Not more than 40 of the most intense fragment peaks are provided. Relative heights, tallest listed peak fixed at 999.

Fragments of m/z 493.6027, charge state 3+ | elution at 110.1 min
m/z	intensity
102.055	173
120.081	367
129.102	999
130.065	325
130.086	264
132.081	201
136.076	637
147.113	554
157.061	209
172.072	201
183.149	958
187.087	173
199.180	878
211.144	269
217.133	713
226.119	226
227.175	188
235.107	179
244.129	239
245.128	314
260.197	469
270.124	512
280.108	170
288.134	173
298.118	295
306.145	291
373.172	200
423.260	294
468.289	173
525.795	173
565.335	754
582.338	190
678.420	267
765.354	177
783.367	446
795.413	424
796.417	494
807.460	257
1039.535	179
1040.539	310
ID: EWLDKEIAAYLK - firm, 99%
PTMs: none | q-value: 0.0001 | From protein: ADP-ribosylglycohydrolase (NEMVEDRAFT_v1g243600, A7S8N1) | Protein's organism: Nematostella vectensis | Stretches of unproven order: E1-W2, D4-K5
Identified fragments: a1 (102.06) | y1-H2O (129.10) | y1-NH3 (130.09) | imm(Y) (136.08) | y1 (147.11) | y2 (260.20) | a2 (288.13) | b2-H2O (298.12) | internal AAY (306.15) | internal DKE (373.17) | y3 (423.26) | y9²⁺ (525.80) | y5 (565.34) | y10²⁺ (582.34) | y6 (678.42) | b6-H2O (783.37) | y7 (807.46)

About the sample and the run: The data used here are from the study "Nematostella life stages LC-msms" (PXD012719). In terms of species, the sample is from Nematostella vectensis. Proteins were digested with trypsin. Data were collected with HCD fragmentation on Q Exactive.